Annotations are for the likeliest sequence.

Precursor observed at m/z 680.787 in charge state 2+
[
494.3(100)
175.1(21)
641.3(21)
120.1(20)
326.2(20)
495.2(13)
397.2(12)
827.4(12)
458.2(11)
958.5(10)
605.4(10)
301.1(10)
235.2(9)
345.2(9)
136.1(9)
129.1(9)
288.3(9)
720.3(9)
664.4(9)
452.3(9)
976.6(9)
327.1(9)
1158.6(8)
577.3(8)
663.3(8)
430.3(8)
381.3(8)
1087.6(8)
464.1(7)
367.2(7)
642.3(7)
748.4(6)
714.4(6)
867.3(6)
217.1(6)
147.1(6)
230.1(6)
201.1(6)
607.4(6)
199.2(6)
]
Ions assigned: {"175.1": "y1+", "326.2": "y2+", "397.2": "y3+", "494.3": "y4+", "641.3": "y5+", "720.3": "b6+", "867.3": "b7+", "235.2": "a2+", "495.2": "y4+ isotope", "642.3": "y5+ isotope"}
Candidates, best first: {"FDPSC(cam)LFPAC(triox)R": "90%"}
Monoisotopic mass: 1359.5588 Da; Bond coverage: 5 of 10; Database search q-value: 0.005; Protein: Carbonic anhydrase 3 (CA3, P07451); Residues: 178-188; Measured neutral mass: 1359.559 Da; Residues whose order the peaks leave open: F1-L6

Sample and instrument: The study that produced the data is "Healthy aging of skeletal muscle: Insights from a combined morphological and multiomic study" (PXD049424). The sample was prepared from Homo sapiens. Conditions of this sample: material: skeletal muscle biopsy; clinical group: healthy (no neuromuscular disorder); extract: whole tissue protein lysate, tryptic digest. Digestion protease: trypsin. Instrument used: Orbitrap Fusion Lumos. Fragmentation used: HCD. MS2 resolution: low (0.5 m/z tolerance).